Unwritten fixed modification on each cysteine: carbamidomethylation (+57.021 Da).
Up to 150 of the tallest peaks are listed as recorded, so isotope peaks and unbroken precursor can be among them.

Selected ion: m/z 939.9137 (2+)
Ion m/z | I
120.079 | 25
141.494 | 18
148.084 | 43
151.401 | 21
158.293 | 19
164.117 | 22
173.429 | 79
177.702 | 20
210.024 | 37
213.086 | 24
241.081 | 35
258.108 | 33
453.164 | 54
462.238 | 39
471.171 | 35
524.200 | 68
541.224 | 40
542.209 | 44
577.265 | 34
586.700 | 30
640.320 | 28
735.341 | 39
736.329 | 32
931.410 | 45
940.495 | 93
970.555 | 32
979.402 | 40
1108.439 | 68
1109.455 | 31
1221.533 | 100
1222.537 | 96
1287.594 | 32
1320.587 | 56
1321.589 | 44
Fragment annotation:
y3 +WEK 462.24
y4 +D 577.27
y6 +SA 735.34
y8 +ED 979.40
y9 +E 1108.44
y10 +L 1221.53
y11 +V 1320.59
b2 +QE 258.11
b2-17 241.08
b4-17 471.17
b5-18 541.22
b5-17 542.21
parent-17^2 931.41
y10 iso1 1222.54
y11 iso1 1321.59
Rank 1: QEETAVLEEDSADWEK
Reliability: high
Mods: none; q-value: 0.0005; From protein: Synapse-associated protein 1 (SYAP1, Q96A49); Position in protein: 303-318; Species: Homo sapiens; Neutral mass: 1877.813 Da; Order taken from the database: Q1-E2, E3-A5, E9-D10, S11-A12, W14-K16

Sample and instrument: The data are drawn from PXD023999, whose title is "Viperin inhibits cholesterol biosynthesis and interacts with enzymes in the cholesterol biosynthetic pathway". This sample is of Homo sapiens origin. Sample details: strain: HEK293T; material: cells; genotype: 3x-FLAG-viperin overexpression; treatment: anti-FLAG pull-down; extract: anti-FLAG immunoprecipitation. enzyme=trypsin. For these measurements the instrument was Orbitrap Fusion and fragmentation was done by HCD.